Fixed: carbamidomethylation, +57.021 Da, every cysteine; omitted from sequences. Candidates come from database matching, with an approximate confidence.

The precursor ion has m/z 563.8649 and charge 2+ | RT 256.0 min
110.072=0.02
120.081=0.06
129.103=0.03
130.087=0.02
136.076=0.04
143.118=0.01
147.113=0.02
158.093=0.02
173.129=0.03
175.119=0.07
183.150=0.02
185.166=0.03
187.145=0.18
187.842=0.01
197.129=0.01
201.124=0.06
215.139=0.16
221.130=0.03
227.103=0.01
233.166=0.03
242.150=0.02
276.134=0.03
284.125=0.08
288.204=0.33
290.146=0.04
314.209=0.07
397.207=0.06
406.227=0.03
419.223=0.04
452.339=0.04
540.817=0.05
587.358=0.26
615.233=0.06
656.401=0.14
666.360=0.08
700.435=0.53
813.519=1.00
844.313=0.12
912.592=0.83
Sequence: TLVLLALDLR 99%
Elemental formula: C52H95N13O14
Intensity explained: 75%
Cleavages seen: 6 of 9
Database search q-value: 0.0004
Source protein: Thioredoxin domain protein (BN1205_075635, A0A0F7UZN1)
Protein's organism: Toxoplasma gondii
Fragment matches: 175.119 = y1; 288.204 = y2; 587.358 = y5; 700.435 = y6; 813.519 = y7; 912.592 = y8; 215.139 = b2; 314.209 = b3; 158.093 = y1-17; 197.129 = b2-18; 187.145 = a2

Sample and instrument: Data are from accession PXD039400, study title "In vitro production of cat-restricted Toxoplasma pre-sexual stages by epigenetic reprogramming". Species in the dataset: Homo sapiens and Toxoplasma gondii RH. Infected human fibroblasts were lysed in cell lysis buffer. Proteins were stacked on a NuPAGE gel and digested in-gel with trypsin. NanoLC-MS/MS used a 200 cm µPAC column, a 360-min gradient and a Q Exactive HF. Sample conditions: strain: RH AP2XII-1 mAID / AP2XI-2 mAID; material: infected human foreskin fibroblast cells; genotype: AP2XII-1 and AP2XI-2 conditional double knockdown (auxin-inducible degron); treatment: indole-3-acetic acid (AP2 depletion); time: 48 h; medium: DMEM with 10% fetal bovine serum. Cleaved with trypsin. Analysis was carried out on Q Exactive HF.